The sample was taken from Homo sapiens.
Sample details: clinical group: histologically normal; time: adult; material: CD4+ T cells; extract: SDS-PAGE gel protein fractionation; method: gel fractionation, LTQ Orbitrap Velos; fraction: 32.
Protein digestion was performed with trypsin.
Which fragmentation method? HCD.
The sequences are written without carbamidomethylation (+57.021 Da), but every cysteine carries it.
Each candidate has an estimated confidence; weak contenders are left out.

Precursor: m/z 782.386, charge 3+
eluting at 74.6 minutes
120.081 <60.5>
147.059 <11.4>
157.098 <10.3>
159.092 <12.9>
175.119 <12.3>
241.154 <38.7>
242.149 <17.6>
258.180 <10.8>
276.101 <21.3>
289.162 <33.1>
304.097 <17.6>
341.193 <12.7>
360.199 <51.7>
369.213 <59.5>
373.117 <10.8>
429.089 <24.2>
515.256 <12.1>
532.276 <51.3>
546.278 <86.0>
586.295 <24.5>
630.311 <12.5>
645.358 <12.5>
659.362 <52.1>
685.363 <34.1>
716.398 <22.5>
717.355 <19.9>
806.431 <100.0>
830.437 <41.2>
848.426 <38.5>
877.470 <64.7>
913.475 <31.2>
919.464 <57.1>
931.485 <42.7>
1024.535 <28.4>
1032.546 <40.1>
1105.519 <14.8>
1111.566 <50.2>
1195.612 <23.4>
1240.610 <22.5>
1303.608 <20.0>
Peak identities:
- 120.081: imm. F
- 159.092: imm. W
- 175.119: y1
- 289.162: y3
- 360.199: y4
- 515.256: b4
- 546.278: y5
- 586.295: b5
- 659.362: y6
- 806.431: y7
- 877.470: y8
- 1024.535: y9
- 1111.566: y10
- 1240.610: y11
Suggested sequence: [+43.0058]-DRLSASSLTMESFAFLWAGGR
Reliability: 99%
Mods: carbamylation on the N-terminus | Protein match: Heterogeneous nuclear ribonucleoprotein U (HNRNPU, Q00839) | Location: 304-324 | Taxon: Homo sapiens